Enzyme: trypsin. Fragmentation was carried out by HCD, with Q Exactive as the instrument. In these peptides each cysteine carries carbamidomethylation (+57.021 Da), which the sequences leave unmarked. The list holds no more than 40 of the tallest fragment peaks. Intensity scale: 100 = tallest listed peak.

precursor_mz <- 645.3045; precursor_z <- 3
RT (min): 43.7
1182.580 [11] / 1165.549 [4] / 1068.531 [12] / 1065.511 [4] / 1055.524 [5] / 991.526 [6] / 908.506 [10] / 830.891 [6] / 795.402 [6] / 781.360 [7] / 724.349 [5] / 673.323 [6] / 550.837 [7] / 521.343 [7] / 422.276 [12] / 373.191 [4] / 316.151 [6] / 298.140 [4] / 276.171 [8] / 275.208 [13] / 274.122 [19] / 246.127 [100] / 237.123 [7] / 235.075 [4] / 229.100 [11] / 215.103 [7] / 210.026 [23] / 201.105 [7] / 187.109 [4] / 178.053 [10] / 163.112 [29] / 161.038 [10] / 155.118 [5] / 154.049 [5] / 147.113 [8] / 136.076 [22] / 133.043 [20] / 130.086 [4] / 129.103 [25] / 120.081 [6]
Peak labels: 147.113 = y1, 275.208 = y2, 422.276 = y3, 521.343 = y4, 908.506 = y7, 1068.531 = y8, 1182.580 = y9, 673.323 = y10(2+), 781.360 = y12(2+), 830.891 = y13(2+), 274.122 = b2, 373.191 = b3, 129.103 = y1-H2O, 130.086 = y1-NH3, 1165.549 = y9-NH3, 133.043 = a1, 246.127 = a2, 187.109 = VD-CO internal, 215.103 = VD internal, 276.171 = FK internal, 298.140 = VDT-H2O internal, 316.151 = VDT internal, 120.081 = imm(F), 136.076 = imm(Y)
Likeliest peptide: CIVDTYNCCNLVFKK
Reliability: 0.99
Other possibilities: none close
Elemental formula: C83H132N22O25S3
Calculated mass: 1932.8896 Da
Error: +1.1 ppm
Intensity explained: 69%
Bond coverage: 10 of 14
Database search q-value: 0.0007
Peptide ends: one end was not made by the enzyme
Order not fixed by the main ion series: C1-I2, D4-T5, C9-L11